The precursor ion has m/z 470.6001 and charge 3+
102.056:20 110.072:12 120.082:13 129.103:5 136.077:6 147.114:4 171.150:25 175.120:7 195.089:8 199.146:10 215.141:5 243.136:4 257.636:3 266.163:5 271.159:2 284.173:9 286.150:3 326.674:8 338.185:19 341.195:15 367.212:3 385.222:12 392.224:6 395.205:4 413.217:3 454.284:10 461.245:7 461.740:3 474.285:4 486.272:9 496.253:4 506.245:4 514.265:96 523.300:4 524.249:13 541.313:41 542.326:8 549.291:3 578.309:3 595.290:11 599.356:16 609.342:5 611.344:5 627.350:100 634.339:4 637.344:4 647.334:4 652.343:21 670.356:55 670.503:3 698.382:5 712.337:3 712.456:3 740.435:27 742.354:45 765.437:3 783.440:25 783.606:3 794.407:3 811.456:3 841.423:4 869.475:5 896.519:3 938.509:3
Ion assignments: y1 (147.114); y2 (284.173); y3 (341.195); y4 (454.284); y5 (541.313); y5(2+) (271.159); y6 (670.356); y7 (783.440); y7(2+) (392.224); y8 (896.519); b2 (286.150); b3 (385.222); b4 (514.265); b4(2+) (257.636); b5 (627.350); b6 (740.435); b7 (869.475); y1-18 (129.103); y2-18 (266.163); y5-18 (523.300); y6-18 (652.343); y6-18(2+) (326.674); y7-18 (765.437); b3-18 (367.212); b4-18 (496.253); b5-18 (609.342); a4 (486.272); a5 (599.356); internal GH (195.089); internal EI-28 (215.141); internal EI (243.136); internal SLGH (395.205); Imm-E (102.056); Imm-H (110.072)
Putative peptide: REVEILESLGHK
ID confidence: 99%
Mods: none; Matched intensity: 71%; Bonds covered: 10 of 11; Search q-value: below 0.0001; Protein match: [FeFe] hydrogenase H-cluster radical SAM maturase HydG (C3Y92_05405, A0A4P6HZ97); Protein positions: 124-135; Precursor neutral mass: 1408.778 Da; Stretches of unproven order: R1-E2

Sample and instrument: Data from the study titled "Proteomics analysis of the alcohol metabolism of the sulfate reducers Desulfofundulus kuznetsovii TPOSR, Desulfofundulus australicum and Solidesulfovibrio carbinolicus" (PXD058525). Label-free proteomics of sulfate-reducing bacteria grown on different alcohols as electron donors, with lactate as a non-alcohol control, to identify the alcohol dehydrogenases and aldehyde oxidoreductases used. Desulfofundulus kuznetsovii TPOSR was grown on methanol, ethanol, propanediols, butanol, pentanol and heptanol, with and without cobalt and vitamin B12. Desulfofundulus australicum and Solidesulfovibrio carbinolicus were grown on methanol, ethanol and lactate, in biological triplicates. Experimental condition: material: cells; genotype: wild type; treatment: electron donor: ethanol; dose: 20 mM; medium: sulfate basal medium with cobalt and vitamin B12; time: mid-exponential phase. Proteins were digested with trypsin. Fragment spectra were generated by HCD and measured on Orbitrap Exploris 480.